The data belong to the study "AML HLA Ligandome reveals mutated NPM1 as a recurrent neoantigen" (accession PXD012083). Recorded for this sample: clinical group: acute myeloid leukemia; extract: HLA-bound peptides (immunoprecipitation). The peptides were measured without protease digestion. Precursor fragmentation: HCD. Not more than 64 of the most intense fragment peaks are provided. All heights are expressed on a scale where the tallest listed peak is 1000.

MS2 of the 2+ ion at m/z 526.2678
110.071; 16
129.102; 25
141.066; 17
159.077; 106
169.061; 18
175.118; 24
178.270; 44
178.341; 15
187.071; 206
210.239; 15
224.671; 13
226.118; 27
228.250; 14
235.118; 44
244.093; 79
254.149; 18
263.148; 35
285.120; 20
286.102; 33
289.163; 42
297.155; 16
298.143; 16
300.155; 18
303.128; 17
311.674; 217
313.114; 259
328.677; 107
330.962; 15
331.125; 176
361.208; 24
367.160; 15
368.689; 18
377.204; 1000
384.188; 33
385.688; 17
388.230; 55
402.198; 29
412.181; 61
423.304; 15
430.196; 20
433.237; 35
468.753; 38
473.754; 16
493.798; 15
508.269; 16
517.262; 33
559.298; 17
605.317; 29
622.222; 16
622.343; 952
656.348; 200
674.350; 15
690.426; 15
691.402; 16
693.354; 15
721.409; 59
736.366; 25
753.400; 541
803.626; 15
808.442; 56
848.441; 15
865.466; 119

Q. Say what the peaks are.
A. 110.071 is imm H, 159.077 is a2, 169.061 is b2-18, 175.118 is y1, 187.071 is b2, 235.118 is internal PH, 244.093 is b3, 289.163 is y2, 303.128 is a4, 311.674 is y5^2, 313.114 is b4-18, 331.125 is b4, 361.208 is y6^2, 388.230 is y3, 402.198 is a5, 412.181 is b5-18, 430.196 is b5, 433.237 is y8^2, 468.753 is y9^2, 508.269 is y4-17, 517.262 is precursor-18^2, 605.317 is y5-17, 622.343 is y5, 721.409 is y6, 808.442 is y7, 848.441 is y8-17, 865.466 is y8

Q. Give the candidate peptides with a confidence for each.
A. DAGSVPHVNR (confidence 99%)

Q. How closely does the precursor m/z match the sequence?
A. The mass error is +0.4 ppm, as the calculated m/z is 526.2676.